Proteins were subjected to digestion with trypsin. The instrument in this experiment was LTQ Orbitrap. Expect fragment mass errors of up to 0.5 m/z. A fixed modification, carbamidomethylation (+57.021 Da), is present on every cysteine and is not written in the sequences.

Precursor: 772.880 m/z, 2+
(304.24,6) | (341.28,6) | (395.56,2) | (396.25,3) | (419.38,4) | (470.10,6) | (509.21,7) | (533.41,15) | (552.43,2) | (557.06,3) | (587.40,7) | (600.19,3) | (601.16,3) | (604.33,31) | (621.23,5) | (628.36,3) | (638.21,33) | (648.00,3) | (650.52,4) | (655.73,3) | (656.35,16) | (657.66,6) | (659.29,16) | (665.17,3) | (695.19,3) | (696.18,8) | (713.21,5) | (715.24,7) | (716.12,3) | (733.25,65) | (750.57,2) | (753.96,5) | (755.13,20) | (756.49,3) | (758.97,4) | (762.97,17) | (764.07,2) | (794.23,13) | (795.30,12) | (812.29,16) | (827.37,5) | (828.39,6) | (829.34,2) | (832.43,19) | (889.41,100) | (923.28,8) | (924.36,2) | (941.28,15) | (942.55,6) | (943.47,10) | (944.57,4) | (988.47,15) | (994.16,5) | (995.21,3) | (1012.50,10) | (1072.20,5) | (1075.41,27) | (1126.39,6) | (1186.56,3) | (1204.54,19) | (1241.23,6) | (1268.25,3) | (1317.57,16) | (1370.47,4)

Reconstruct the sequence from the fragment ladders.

Charge 2+ and m/z 772.880 put the neutral mass of the precursor at 1543.745 Da.

y ions read from the C-terminal end; the starting point is water plus a proton (19.018):
y2 304.24: +285.22 = a gap consistent with E + R, or V + W
y3 419.38: +115.14 = D
y4 533.41: +114.03 = N
y5 604.33: +70.92 = A
y6 733.25: +128.92 = E
y7 832.43: +99.18 = V
y8 889.41: +56.98 = G
y9 988.47: +99.06 = V
y10 1075.41: +86.94 = S
y11 1204.54: +129.13 = E
y12 1317.57: +113.03 = L/I
Last y -> MH+ (whole peptide): 227.18 = a gap consistent with A + R, or K/Q + V, or L/I + N

In the b series, reading runs from the N-terminus and begins at a proton (1.007):
b 341.28: +340.27 = a gap, not read here
b 470.10: +128.82 = E
b 656.35: +186.25 = a gap consistent with W, or A + D, or E + G, or S + V
b 713.21: +56.86 = G
b 812.29: +99.08 = V
b 941.28: +128.99 = E
b 1012.50: +71.22 = A
b 1126.39: +113.89 = N
b 1370.47: +244.08 = a gap consistent with D + E, or F + P, or L/I + M, or M(+15.99) + P
MH+ - H2O - last b ion: 156.27 = R

The complement of y 304.24 lies 128.95 from b 1370.47: E

That gives <227.18>LESVGVEANDER; these steps do not settle the rest. L is written for L/I.

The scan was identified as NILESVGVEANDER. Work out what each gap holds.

227.18 = NI (calculated 227.127)
Whole peptide: calculated 1543.748 Da, measured 1543.745.

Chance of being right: 99%
Peak annotations:
304.24: y2
419.38: y3
533.41: y4
604.33: y5
733.25: y6
832.43: y7
889.41: y8
988.47: y9
1075.41: y10
1204.54: y11
1317.57: y12
659.29: y12²⁺
341.28: b3
470.10: b4
656.35: b6
713.21: b7
812.29: b8
941.28: b9
1012.50: b10
1126.39: b11
1370.47: b13
715.24: y6-H2O
1186.56: y11-H2O
638.21: b6-H2O
696.18: b7-NH3
628.36: a6
716.12: y6-H2O+i